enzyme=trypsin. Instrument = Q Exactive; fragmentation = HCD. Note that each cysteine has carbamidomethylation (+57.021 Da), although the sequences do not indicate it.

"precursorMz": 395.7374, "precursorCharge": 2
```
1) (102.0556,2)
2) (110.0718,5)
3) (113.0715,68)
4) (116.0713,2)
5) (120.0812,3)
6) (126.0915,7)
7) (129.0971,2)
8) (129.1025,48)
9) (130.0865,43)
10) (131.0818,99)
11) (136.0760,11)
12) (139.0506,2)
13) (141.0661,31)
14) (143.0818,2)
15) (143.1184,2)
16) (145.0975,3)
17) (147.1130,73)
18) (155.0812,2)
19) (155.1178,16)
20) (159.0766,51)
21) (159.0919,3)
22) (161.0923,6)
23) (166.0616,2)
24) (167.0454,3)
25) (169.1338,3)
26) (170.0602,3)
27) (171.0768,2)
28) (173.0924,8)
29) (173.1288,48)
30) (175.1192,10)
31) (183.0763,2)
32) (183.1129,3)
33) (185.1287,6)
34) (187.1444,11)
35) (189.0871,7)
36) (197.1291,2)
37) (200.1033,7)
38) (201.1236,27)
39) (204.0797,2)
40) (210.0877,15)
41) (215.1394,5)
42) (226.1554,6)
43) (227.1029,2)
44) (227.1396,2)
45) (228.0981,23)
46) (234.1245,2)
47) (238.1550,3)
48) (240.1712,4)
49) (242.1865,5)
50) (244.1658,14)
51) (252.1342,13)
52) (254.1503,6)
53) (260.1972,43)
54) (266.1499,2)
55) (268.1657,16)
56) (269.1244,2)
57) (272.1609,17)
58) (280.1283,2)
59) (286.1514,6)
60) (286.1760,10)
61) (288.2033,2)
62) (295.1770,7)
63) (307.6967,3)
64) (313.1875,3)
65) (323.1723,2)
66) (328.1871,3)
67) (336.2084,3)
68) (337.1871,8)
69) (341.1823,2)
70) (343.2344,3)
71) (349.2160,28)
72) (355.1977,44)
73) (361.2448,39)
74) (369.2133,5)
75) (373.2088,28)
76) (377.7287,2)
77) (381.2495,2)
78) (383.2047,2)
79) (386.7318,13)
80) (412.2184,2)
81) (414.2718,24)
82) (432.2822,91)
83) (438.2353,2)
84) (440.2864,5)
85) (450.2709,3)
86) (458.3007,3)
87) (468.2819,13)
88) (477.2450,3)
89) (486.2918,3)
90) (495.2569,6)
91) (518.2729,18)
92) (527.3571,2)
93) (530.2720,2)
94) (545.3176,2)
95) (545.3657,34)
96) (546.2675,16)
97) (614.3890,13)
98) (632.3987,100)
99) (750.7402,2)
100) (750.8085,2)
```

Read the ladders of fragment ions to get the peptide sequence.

With a charge of 2+, the precursor at m/z 395.7374 amounts to 789.460 Da as a neutral molecule.

Start at 19.018 (water plus a proton) and follow the y series from the C-terminus:
y1 147.1130: +128.0952 = K
y2 260.1972: +113.0842 = L/I
y3 361.2448: +101.0476 = T
y4 432.2822: +71.0374 = A
y5 545.3657: +113.0835 = L/I
y6 632.3987: +87.0330 = S
Whole peptide (MH+) minus the last y ion: 158.07 = a gap that may be A + S, or G + T (this step gives no order)

The steps fix {158.07}SLATLK, where a mass stands for residues that they leave open. L = Leu or Ile.

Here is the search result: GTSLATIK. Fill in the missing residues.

158.07 = GT (calculated 158.069)
Whole peptide: calculated 789.460 Da, measured 789.460.

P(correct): 0.99
Assigned peaks: 129.1025: y1-H2O | 130.0865: y1-NH3 | 131.0818: a2 | 141.0661: b2-H2O | 145.0975: internal AT-CO | 147.1130: y1 | 155.0812: internal AT-H2O | 159.0766: b2 | 161.0923: internal TS-CO | 171.0768: internal TS-H2O | 173.0924: internal AT | 173.1288: internal SL-CO | 183.1129: internal SL-H2O | 185.1287: internal LA | 187.1444: internal TI-CO | 189.0871: internal TS | 197.1291: internal TI-H2O | 201.1236: internal SL | 215.1394: internal TI | 228.0981: b3-H2O | 242.1865: y2-H2O | 254.1503: internal SLA-H2O | 260.1972: y2 | 268.1657: internal LAT-H2O | 272.1609: internal SLA | 286.1760: internal LAT | 307.6967: y6-H2O^2 | 341.1823: b4-H2O | 343.2344: y3-H2O | 361.2448: y3 | 373.2088: internal TSLA | 386.7318: parent-H2O^2 | 412.2184: b5-H2O | 414.2718: y4-H2O | 432.2822: y4 | 527.3571: y5-H2O | 545.3657: y5 | 614.3890: y6-H2O | 632.3987: y6